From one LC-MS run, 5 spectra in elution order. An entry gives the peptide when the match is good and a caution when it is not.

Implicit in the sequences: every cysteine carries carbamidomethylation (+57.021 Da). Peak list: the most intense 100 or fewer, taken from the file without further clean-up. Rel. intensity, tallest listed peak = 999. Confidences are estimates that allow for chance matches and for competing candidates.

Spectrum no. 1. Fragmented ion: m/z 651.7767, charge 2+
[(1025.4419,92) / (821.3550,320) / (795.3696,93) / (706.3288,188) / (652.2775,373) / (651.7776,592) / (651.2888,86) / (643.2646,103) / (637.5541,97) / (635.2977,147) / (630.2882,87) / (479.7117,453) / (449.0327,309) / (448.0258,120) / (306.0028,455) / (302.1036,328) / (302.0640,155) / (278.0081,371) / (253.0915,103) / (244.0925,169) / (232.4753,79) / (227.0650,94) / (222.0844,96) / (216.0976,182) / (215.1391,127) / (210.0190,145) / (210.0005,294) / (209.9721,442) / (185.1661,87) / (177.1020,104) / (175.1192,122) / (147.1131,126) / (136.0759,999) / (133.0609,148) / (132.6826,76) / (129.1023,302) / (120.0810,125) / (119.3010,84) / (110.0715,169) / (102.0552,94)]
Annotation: no ion series assigned
Possible peptides: no confident match

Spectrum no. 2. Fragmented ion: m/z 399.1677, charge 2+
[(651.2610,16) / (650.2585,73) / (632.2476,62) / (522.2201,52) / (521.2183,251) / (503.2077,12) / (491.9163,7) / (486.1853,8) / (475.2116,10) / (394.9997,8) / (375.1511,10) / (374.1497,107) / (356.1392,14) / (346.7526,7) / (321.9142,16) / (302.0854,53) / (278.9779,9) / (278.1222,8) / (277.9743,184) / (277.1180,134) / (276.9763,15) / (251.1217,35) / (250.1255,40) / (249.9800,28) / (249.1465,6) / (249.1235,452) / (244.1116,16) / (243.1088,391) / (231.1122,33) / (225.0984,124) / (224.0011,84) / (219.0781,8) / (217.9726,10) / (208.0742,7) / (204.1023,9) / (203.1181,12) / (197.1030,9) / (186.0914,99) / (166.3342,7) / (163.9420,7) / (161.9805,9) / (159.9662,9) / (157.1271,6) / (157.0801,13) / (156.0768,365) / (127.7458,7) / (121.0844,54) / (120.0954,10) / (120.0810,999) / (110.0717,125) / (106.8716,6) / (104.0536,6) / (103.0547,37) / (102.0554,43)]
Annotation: no ion series assigned
Possible peptides: no confident match

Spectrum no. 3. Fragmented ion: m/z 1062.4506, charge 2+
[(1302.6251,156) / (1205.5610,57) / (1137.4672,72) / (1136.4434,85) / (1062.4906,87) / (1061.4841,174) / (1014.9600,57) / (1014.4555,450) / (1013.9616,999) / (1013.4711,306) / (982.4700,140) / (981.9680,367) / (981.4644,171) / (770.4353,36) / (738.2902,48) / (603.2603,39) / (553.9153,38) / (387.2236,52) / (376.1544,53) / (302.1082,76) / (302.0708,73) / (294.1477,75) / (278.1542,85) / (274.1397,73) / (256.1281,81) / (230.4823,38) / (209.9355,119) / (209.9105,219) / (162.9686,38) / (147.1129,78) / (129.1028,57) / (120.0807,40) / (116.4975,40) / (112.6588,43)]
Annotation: no ion series assigned
Possible peptides: unassigned

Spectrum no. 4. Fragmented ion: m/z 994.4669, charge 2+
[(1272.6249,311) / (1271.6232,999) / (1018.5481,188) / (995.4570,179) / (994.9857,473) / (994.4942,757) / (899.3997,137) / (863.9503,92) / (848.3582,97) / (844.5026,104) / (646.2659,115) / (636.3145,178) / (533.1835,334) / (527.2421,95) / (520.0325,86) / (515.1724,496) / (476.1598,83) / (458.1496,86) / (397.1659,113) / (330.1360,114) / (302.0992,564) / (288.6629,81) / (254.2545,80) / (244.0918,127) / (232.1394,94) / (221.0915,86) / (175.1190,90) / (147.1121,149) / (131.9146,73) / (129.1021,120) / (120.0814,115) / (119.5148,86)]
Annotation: no ion series assigned
Possible peptides: unassigned

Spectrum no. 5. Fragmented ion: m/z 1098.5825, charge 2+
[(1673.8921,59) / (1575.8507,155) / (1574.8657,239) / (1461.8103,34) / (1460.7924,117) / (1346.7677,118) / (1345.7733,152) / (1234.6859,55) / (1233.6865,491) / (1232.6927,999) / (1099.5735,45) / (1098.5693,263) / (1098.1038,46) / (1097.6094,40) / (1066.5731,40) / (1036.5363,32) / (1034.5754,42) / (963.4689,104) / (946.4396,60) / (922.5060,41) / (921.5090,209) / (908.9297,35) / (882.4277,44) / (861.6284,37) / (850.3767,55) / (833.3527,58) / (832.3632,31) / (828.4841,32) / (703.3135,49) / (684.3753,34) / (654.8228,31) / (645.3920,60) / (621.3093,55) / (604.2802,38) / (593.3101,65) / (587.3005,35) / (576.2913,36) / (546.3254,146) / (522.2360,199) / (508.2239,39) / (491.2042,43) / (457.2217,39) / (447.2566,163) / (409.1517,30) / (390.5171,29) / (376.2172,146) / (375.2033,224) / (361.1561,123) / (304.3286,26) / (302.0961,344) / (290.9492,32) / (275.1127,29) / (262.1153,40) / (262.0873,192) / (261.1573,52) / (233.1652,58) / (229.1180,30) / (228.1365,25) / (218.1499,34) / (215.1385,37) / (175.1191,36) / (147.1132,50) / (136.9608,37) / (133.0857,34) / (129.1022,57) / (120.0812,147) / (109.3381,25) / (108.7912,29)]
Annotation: no ion series assigned
Possible peptides: no peptide assigned

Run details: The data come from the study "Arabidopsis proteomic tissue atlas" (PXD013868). The biological material was derived from Arabidopsis thaliana. The sample: strain: Columbia-0; genotype: wild type. For digestion, trypsin was used. For these measurements the instrument was Q Exactive HF and fragmentation was done by HCD.